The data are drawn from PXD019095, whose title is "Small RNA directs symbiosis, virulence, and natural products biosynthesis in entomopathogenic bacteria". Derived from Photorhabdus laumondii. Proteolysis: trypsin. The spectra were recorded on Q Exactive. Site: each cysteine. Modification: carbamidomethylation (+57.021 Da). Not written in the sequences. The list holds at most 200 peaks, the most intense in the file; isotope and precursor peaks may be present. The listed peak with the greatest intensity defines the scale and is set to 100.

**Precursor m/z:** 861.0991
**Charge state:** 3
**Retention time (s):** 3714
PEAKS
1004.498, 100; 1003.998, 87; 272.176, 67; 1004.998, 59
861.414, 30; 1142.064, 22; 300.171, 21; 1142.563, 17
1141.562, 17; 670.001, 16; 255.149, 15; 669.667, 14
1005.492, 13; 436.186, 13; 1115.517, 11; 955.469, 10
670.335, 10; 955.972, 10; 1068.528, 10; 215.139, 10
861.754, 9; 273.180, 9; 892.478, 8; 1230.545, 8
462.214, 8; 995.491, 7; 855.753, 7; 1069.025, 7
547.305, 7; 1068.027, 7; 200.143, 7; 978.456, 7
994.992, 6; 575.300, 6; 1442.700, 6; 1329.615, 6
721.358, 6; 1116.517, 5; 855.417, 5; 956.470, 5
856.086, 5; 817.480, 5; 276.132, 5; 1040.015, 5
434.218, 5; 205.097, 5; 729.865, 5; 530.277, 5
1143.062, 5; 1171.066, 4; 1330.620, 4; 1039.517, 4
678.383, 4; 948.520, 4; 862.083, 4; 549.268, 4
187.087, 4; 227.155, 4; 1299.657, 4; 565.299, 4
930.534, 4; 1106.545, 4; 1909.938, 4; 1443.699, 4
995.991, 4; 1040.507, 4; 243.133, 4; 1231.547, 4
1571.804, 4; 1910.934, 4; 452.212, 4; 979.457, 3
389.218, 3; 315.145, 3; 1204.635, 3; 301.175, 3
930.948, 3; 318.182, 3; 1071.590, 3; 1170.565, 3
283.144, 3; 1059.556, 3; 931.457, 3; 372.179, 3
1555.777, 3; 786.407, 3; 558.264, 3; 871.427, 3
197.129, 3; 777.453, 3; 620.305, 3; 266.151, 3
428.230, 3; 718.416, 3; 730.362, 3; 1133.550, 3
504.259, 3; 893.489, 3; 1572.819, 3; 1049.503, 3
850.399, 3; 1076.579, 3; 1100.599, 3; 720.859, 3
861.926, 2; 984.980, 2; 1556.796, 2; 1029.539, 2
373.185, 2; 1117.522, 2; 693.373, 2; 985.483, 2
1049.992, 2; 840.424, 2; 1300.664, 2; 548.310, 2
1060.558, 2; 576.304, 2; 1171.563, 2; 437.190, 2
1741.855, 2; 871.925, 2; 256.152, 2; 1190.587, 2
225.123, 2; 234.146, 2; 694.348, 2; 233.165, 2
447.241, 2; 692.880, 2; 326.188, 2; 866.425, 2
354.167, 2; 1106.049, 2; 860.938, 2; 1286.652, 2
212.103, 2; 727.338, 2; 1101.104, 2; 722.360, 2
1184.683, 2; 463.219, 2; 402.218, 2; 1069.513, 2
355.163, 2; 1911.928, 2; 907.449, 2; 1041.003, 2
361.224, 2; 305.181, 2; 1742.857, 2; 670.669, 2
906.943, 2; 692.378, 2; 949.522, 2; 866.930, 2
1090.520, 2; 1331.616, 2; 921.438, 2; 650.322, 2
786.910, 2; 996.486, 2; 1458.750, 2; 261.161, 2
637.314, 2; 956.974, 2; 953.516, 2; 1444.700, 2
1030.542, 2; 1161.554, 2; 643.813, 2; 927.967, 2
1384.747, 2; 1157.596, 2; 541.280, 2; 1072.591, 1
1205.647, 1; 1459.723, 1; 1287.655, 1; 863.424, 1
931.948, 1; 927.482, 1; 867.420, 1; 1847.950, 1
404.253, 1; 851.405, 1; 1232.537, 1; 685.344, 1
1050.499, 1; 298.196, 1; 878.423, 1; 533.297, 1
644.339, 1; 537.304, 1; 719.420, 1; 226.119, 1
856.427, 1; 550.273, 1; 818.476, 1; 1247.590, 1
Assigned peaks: 436.186 y3, 549.268 y4, 620.305 y5, 721.358 y6, 850.399 y7, 921.438 y8, 978.456 y9, 1115.517 y10, 558.264 y10++, 1230.545 y11, 1329.615 y12, 1442.700 y13, 1555.777 y14, 1741.855 y16, 871.427 y16++, 906.943 y17++, 1909.938 y18, 955.469 y18++, 1003.998 y19++, 1039.517 y20++, 1068.027 y21++, 1141.562 y22++, 300.171 b2, 447.241 b3, 504.259 b4, 575.300 b5, 452.212 y8-H2O++, 994.992 y19-H2O++, 272.176 a2, 547.305 a5, 855.417 parent-NH3+++, 205.097 internal FG, 215.139 internal EI-CO, 225.123 internal EI-H2O, 226.119 internal GAP, 233.165 internal IF-CO, 243.133 internal EI, 261.161 internal IF, 266.151 internal APP, 276.132 internal FGA, 318.182 internal IFG, 355.163 internal PAGE, 373.185 internal FGAP, 389.218 internal IFGA, 565.299 internal PPAGEI, 273.180 a2 M+1, 301.175 b2 M+1, 437.190 y3 M+1, 548.310 a5 M+1, 550.273 y4 M+1, 576.304 b5 M+1, 722.360 y6 M+1, 851.405 y7 M+1, 855.753 parent-NH3+++ M+1, 856.086 parent-NH3+++ M+2, 856.427 parent-NH3+++ M+3, 871.925 y16++ M+1, 907.449 y17++ M+1, 955.972 y18++ M+1, 956.470 y18++ M+2, 956.974 y18++ M+3, 979.457 y9 M+1, 995.491 y19-H2O++ M+1, 995.991 y19-H2O++ M+2, 996.486 y19-H2O++ M+3, 1004.498 y19++ M+1, 1004.998 y19++ M+2, 1005.492 y19++ M+3, 1040.015 y20++ M+1, 1040.507 y20++ M+2, 1041.003 y20++ M+3, 1068.528 y21++ M+1, 1069.025 y21++ M+2, 1069.513 y21++ M+3, 1116.517 y10 M+1, 1117.522 y10 M+2, 1142.064 y22++ M+1, 1142.563 y22++ M+2, 1143.062 y22++ M+3, 1231.547 y11 M+1, 1232.537 y11 M+2, 1330.620 y12 M+1, 1331.616 y12 M+2, 1443.699 y13 M+1, 1444.700 y13 M+2, 1556.796 y14 M+1, 1742.857 y16 M+1, 1910.934 y18 M+1, 1911.928 y18 M+2
Assignment: WIFGAPPAGEIIVDHGAETAICEK
Confidence: confident, 99%
PTMs: only the fixed ones | Chemical formula: C117H177N29O35S | Matched intensity: 67% | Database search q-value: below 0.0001 | Organism: Photorhabdus laumondii | Order not fixed by the main ion series: W1-I2, G9-E10, C22-K24